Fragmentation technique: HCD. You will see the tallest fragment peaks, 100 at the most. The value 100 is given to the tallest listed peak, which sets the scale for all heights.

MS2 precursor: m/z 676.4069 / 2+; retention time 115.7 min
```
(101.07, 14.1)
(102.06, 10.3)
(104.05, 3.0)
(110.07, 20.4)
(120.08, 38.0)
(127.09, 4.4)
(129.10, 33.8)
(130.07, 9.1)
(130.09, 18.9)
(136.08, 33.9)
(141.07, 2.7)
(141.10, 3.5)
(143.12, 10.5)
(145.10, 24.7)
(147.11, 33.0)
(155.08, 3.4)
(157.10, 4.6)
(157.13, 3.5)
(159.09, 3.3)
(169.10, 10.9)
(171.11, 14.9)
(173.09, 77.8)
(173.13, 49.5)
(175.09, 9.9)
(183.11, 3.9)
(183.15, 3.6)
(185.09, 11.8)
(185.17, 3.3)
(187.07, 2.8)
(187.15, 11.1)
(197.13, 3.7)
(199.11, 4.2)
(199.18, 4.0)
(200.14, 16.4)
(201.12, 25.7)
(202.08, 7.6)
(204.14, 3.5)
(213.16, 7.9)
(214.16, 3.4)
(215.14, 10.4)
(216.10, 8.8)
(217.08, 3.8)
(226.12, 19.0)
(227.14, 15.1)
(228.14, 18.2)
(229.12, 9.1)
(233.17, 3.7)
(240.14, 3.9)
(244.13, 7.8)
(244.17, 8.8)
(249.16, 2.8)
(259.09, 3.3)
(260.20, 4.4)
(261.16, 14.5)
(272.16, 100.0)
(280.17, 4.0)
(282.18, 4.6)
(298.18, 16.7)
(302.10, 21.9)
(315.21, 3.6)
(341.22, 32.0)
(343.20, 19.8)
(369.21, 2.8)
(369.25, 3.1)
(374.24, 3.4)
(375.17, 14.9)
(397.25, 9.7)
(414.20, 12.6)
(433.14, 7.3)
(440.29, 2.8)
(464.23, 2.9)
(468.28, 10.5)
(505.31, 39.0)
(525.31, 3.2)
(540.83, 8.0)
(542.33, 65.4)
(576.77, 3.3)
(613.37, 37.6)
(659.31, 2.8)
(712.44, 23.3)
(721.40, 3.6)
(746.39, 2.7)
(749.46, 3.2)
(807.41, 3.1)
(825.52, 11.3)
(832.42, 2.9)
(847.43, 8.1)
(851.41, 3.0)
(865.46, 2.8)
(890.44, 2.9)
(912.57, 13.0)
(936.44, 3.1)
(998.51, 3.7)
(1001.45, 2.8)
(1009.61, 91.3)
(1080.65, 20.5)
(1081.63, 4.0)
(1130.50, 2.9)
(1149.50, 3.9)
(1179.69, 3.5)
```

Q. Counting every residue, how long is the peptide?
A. Its length is 14 residues.

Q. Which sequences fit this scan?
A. TAVAPSLVAPALNK
Reliability: 99%

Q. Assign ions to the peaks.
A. 147.11 is y1+, 261.16 is y2+, 374.24 is y3+, 542.33 is y5+, 613.37 is y6+, 712.44 is y7+, 825.52 is y8+, 1009.61 is y10+, 505.31 is y10++, 1080.65 is y11+, 540.83 is y11++, 173.09 is b2+, 272.16 is b3+, 343.20 is b4+, 129.10 is y1-H2O+, 130.09 is y1-NH3+, 244.13 is y2-NH3+, 525.31 is y5-NH3+, 155.08 is b2-H2O+, 145.10 is a2+, 244.17 is a3+, 315.21 is a4+, 141.10 is internal AP-CO, 143.12 is internal AV-CO, 157.10 is internal PS-CO, 169.10 is internal AP, 171.11 is internal AV, 173.13 is internal SL-CO, 183.11 is internal SL-H2O, 185.09 is internal PS, 185.17 is internal LV-CO, 200.14 is internal LN-CO, 201.12 is internal SL, 213.16 is internal LV, 228.14 is internal LN, 240.14 is internal APA, 280.17 is internal PSL-H2O, 282.18 is internal PAL, 298.18 is internal PSL, 369.21 is internal APSL, 397.25 is internal PSLV, 468.28 is internal PSLVA

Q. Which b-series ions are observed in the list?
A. b2, b3 and b4.

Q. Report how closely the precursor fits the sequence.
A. The calculated value is m/z 676.4008, and the resulting error is +9.0 ppm.